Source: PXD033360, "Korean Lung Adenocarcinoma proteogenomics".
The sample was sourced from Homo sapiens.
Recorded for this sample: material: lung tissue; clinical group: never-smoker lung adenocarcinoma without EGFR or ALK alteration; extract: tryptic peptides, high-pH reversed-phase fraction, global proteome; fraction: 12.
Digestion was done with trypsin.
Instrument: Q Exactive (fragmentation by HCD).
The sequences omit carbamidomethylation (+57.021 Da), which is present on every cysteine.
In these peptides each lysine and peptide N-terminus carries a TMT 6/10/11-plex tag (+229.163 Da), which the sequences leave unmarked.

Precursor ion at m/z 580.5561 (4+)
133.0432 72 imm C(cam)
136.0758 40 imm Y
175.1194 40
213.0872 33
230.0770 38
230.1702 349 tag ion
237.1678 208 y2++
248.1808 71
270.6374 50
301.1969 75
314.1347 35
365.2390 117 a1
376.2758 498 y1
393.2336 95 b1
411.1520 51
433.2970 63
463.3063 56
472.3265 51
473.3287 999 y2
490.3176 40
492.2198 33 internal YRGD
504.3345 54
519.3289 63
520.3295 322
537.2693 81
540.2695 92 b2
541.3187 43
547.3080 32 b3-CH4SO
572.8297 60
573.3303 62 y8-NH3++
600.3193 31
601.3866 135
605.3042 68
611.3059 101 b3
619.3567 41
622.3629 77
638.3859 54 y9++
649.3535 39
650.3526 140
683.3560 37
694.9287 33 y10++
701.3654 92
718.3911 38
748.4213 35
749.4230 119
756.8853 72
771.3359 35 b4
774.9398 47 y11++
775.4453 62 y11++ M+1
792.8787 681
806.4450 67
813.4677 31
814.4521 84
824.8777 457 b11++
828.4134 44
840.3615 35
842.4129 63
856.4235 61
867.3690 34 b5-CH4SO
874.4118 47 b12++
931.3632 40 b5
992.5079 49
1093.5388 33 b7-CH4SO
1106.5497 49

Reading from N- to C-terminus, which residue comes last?
Lysine, K.

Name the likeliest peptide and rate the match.
1. YM(+15.99)ACCLLYRGDVVPK [very strong]

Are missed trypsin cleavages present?
1 found, after R9.

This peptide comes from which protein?
Tubulin alpha chain-like 3 (TUBAL3, A6NHL2), residues 319 to 333 (other genes whose proteins hold it: 4).

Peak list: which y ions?
y1, y2, y9, y10 and y11.